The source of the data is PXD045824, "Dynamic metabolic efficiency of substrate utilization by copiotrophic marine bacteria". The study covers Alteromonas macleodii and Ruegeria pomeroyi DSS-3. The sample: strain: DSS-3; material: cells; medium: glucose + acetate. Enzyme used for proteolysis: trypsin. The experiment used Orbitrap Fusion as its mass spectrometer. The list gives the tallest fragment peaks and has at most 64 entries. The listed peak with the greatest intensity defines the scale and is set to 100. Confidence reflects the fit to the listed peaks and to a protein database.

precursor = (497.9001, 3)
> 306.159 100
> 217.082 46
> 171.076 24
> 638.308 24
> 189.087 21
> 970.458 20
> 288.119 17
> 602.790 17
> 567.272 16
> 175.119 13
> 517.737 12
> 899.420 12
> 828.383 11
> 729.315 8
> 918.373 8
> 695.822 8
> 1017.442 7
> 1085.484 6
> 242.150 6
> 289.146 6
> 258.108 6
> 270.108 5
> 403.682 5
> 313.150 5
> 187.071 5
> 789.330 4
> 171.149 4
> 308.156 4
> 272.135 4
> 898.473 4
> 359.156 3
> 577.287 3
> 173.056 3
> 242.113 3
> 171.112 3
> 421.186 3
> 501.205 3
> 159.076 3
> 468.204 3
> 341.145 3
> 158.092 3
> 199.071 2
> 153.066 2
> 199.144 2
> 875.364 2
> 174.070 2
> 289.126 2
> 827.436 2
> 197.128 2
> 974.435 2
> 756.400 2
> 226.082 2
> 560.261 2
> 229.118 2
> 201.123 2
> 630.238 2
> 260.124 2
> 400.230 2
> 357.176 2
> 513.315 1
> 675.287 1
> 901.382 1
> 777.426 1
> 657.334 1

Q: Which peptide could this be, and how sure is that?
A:
  TDAAVVENDRDMR (confidence 99%)

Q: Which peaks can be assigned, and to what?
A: 158.092: y(1)-NH3; 159.076: int DA-CO; 171.112: int AV; 171.149: int VV-CO; 175.119: y(1); 187.071: int DA; 189.087: a(2); 199.071: b(2)-H2O; 199.144: int VV; 201.123: int VE-CO; 217.082: b(2); 229.118: int VE; 242.150: int AAV; 258.108: int DAA; 260.124: a(3); 270.108: b(3)-H2O; 272.135: int DR; 288.119: b(3); 289.146: y(4)^2+; 306.159: y(2); 341.145: b(4)-H2O; 357.176: int DAAV; 359.156: b(4); 403.682: y(6)^2+; 421.186: y(3); 468.204: y(7)^2+; 501.205: int NDRD; 517.737: y(8)^2+; 560.261: y(4)-NH3; 567.272: y(9)^2+; 577.287: y(4); 602.790: y(10)^2+; 638.308: y(11)^2+; 675.287: y(5)-NH3; 695.822: y(12)^2+; 789.330: y(6)-NH3; 918.373: y(7)-NH3; 1017.442: y(8)-NH3

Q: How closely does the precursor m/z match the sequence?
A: The calculated m/z is 497.9001, so the error is +0.1 ppm.

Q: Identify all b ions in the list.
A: b2, b3 and b4.

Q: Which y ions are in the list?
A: y1, y2, y3, y4, y6, y7, y8, y9, y10, y11 and y12.

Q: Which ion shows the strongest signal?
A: Ion y(2) is the peak at m/z 306.159: the last 2 residues (MR), charge 1+.